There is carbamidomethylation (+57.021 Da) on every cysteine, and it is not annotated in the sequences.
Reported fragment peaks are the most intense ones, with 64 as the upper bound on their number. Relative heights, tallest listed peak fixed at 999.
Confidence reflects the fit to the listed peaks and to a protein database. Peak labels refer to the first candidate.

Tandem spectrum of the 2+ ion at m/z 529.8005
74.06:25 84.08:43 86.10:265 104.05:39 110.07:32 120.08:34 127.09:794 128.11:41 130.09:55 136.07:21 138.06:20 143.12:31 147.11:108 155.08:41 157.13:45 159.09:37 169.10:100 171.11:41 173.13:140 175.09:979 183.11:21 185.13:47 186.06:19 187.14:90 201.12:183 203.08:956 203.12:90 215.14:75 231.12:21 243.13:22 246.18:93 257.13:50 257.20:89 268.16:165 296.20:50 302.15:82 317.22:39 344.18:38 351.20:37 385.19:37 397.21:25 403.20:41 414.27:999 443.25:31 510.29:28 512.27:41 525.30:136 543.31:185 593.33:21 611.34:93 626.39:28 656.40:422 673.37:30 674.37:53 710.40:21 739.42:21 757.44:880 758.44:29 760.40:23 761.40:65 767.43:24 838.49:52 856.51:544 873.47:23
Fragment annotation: 74.06 (imm(T)) | 84.08 (imm(K-NH3)) | 86.10 (imm(L/I)) | 104.05 (imm(M)) | 130.09 (y1-NH3) | 143.12 (int(AV-CO)) | 147.11 (y1) | 169.10 (int(PA)) | 171.11 (int(AV)) | 173.13 (int(VT-CO)) | 175.09 (a2) | 183.11 (int(VT-H2O)) | 187.14 (int(TL-CO)) | 201.12 (int(VT)) | 203.08 (b2) | 215.14 (int(TL)) | 231.12 (int(MV)) | 243.13 (int(LE)) | 246.18 (y2) | 268.16 (int(PAV)) | 302.15 (b3) | 317.22 (y3) | 344.18 (int(TLE)) | 385.19 (b4-H2O) | 397.21 (int(EPAV)) | 403.20 (b4) | 414.27 (y4) | 443.25 (int(VTLE)) | 525.30 (y5-H2O) | 543.31 (y5) | 656.40 (y6) | 757.44 (y7) | 856.51 (y8)
Hits:
  AMVTLEPAVK	near certain
PTMs: none | Chemical formula: C47H83N11O14S | Calculated monoisotopic mass: 1057.5842 Da | Bond coverage: 8 of 9 | Order not shown by the fragments: A1-M2

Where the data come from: Sample species: Sordaria macrospora. Sample details: strain: R19027 (wild type); genotype: wild type; genome: PRJNA391581; material: mycelium; time: 7 days; medium: BMM liquid medium; method: trypsin digestion, pH 8. Proteins were proteolysed with trypsin.